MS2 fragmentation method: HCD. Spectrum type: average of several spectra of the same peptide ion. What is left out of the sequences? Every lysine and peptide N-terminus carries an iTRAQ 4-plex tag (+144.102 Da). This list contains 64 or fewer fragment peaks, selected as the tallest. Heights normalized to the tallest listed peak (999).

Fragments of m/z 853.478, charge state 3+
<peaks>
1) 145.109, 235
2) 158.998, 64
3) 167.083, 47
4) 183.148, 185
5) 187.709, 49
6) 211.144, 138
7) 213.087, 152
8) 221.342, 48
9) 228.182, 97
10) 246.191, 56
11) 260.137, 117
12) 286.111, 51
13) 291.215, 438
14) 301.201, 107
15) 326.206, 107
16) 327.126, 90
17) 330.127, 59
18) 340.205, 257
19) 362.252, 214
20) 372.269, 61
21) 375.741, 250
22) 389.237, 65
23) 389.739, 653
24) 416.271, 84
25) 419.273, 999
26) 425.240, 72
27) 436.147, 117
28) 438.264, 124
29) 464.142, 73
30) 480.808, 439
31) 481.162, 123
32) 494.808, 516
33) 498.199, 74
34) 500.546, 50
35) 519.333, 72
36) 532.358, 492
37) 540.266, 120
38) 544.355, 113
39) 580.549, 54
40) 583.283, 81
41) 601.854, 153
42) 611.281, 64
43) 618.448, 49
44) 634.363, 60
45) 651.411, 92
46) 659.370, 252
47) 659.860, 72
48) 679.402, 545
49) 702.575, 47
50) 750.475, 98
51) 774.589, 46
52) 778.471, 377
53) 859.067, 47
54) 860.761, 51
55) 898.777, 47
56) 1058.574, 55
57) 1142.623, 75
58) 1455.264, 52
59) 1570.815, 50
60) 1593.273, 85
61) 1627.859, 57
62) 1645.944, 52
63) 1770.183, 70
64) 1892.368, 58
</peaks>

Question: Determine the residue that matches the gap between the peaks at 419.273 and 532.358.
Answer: The interval measures 113.085 and matches leucine or isoleucine (L/I), residue mass 113.084.

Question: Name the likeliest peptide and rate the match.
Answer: DFKVPLVDDVPDNGNLIGAK
Probability correct: 99%

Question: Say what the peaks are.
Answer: cleaved tag at 145.109, internal-PL-CO at 183.148, internal-PL at 211.144, internal-PD at 213.087, b1 at 260.137, internal-NGN at 286.111, y1 at 291.215, internal-PDN at 327.126, internal-VDD at 330.127, b3++ at 340.205, y2 at 362.252, internal-KV at 372.269, b4++ at 389.739, y3 at 419.273, internal-PLVD at 425.240, b5++ at 438.264, b6++ at 494.808, internal-PDNGN at 498.199, internal-FKV at 519.333, y4 at 532.358, internal-PLVDD at 540.266, b8++ at 601.854, internal-PDNGNL at 611.281, a3 at 651.411, b9++ at 659.370, b9++ M+1 at 659.860, b3 at 679.402, a4 at 750.475, b4 at 778.471, y10 at 1142.623, y14 at 1570.815

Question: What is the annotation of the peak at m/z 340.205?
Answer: m/z 340.205 is due to b3++, that is, the first 3 residues (DFK), charge 2+.

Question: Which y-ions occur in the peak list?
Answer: y1, y2, y3, y4, y10 and y14.

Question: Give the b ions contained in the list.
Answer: b1, b3, b4, b5, b6, b8 and b9.